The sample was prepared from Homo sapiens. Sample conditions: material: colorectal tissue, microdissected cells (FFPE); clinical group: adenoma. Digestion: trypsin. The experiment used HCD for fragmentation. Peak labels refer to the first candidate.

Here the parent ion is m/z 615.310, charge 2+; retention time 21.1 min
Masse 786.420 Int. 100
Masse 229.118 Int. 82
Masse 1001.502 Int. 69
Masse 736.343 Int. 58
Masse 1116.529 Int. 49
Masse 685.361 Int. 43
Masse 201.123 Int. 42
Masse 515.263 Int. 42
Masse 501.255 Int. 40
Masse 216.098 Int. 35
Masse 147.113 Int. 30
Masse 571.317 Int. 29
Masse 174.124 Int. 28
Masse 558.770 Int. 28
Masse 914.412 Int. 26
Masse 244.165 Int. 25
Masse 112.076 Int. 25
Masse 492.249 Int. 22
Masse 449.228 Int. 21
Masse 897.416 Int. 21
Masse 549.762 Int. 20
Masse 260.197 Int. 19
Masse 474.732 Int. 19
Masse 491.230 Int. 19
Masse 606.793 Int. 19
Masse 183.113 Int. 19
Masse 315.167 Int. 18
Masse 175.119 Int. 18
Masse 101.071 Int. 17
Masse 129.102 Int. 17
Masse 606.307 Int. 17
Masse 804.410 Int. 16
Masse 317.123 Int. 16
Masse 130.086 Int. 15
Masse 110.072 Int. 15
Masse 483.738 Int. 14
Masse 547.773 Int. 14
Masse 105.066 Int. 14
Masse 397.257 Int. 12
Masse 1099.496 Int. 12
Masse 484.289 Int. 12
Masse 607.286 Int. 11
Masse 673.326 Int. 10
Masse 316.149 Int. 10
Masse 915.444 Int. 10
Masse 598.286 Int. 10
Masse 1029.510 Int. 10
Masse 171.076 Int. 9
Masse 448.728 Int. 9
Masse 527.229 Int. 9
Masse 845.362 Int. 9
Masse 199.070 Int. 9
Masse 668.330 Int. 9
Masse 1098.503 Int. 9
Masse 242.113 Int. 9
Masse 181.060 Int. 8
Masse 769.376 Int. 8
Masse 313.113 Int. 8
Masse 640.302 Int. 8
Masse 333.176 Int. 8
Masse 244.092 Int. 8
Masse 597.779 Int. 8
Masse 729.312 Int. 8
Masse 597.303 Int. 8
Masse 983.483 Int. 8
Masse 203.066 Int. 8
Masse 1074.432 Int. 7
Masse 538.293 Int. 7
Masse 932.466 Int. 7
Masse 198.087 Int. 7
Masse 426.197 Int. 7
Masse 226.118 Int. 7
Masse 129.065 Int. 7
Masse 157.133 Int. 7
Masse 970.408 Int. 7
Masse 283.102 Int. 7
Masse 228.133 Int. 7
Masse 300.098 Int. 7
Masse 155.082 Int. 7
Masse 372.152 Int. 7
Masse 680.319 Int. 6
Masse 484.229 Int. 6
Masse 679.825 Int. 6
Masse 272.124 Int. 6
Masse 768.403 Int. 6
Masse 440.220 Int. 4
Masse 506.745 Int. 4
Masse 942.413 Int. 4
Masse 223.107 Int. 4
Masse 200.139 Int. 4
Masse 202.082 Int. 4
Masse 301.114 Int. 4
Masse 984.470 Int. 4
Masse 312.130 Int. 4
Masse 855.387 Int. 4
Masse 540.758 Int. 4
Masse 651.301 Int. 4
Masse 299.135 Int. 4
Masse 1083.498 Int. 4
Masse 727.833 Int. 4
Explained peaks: y1 (147.113), y2 (260.197), y3 (397.257), y4 (484.289), y5 (571.317), y6 (685.361), y7 (786.420), y9 (1001.502), y9++ (501.255), y10 (1116.529), y10++ (558.770), b2 (229.118), b3 (316.149), b9 (970.408), b10 (1083.498), y1-H2O (129.102), y1-NH3 (130.086), y6-NH3 (668.330), y7-H2O (768.403), y7-NH3 (769.376), y8-H2O++ (448.728), y8-NH3++ (449.228), y9-H2O (983.483), y9-NH3 (984.470), y9-H2O++ (492.249), y10-H2O (1098.503), y10-NH3 (1099.496), y10-H2O++ (549.762), b4-H2O (426.197), b7-NH3 (729.312), a2 (201.123), p-H2O++ (606.307), p-NH3++ (606.793), SQ-H2O internal (198.087), NS internal (202.082), DS internal (203.066), SQ internal (216.098), SSH internal (312.130), immonium Q (101.071), immonium H (110.072)
Peptide: IDSQTNSSHLK (prob. 99%)
Modifications: none; Calculated monoisotopic mass: 1228.6048 Da; Organism: Homo sapiens; Measured neutral mass: 1228.605 Da; Order not shown by the fragments: none